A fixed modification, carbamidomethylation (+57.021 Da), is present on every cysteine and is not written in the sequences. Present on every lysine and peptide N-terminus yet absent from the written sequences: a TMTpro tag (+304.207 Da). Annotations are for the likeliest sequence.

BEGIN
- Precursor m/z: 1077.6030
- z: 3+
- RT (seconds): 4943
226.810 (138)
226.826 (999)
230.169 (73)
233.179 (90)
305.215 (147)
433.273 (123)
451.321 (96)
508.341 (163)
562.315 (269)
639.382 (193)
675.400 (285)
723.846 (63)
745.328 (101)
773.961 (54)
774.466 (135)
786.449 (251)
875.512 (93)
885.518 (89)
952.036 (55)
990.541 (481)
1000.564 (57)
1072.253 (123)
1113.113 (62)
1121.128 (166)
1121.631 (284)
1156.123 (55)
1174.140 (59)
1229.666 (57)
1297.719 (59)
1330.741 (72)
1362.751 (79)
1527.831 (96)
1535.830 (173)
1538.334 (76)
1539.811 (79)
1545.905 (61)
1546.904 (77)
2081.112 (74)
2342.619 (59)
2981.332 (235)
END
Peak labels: 451.321 y1 +K | 508.341 y2 +G | 639.382 y3 +M | 786.449 y4 +F | 885.518 y5 +V | 1545.905 y8 +NKN | 1121.128 y14²⁺ | 433.273 b1 +Q | 562.315 b2 +E | 675.400 b3 +I | 774.466 b4 +V | 875.512 b5 +T | 990.541 b6 +D | 305.215 tag ion | 1121.631 y14²⁺+i | 1546.904 y8+i
Peptide call: QEIVTDPLEQEVNKNVFMGK (99%)
Mods: only the fixed ones; Precursor error: +1.0 ppm; Intensity explained: 49%; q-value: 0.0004

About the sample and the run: Digestion enzyme: trypsin. What were the spectra measured on? Orbitrap Fusion Lumos.